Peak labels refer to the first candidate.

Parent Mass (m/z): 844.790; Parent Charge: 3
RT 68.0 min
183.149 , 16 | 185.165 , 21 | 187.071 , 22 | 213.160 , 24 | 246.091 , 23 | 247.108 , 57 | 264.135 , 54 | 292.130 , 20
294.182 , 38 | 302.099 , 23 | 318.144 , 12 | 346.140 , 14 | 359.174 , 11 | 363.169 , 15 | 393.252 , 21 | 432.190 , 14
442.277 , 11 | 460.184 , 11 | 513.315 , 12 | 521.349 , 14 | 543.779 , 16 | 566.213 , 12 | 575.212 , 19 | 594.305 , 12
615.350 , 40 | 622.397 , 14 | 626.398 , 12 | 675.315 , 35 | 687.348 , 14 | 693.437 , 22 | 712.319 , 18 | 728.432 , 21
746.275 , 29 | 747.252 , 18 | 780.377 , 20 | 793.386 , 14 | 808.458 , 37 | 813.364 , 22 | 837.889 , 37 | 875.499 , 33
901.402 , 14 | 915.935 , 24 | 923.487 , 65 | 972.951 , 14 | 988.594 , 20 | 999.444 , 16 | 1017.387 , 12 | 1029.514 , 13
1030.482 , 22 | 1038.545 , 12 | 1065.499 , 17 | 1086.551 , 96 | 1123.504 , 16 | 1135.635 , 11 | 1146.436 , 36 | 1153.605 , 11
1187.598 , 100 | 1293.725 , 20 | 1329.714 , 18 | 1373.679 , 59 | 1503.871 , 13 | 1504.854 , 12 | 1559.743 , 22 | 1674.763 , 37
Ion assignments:
432.19 b5
615.35 y7
675.32 b7
728.43 y8
875.50 y9
901.40 b9
988.59 y10
1029.51 b10
1135.64 y11
1293.73 y13
1503.87 y15
Possible peptides:
* AATGMKDPEKPIGTFLFLGPTGVGK [highly likely]
Elemental formula: C116H186N28O33S; Theoretical neutral mass: 2531.3458 Da; Explained intensity: 15%; Bonds covered: 10 of 24; Protein: Heat shock protein 101 (PF3D7_1116800, Q8IIJ8); Measured neutral mass: 2531.348 Da; Order not shown by the fragments: A1-M5, K6-D7, P8-E9, P11-I12, G13-T14, G19-K25

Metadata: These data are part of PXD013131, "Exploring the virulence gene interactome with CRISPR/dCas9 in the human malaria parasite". The sample was sourced from Plasmodium falciparum 3D7. Experimental condition: strain: 3D7. The digesting enzyme was trypsin. Mass spectrometer: Q Exactive HF-X. Fragmentation method: HCD.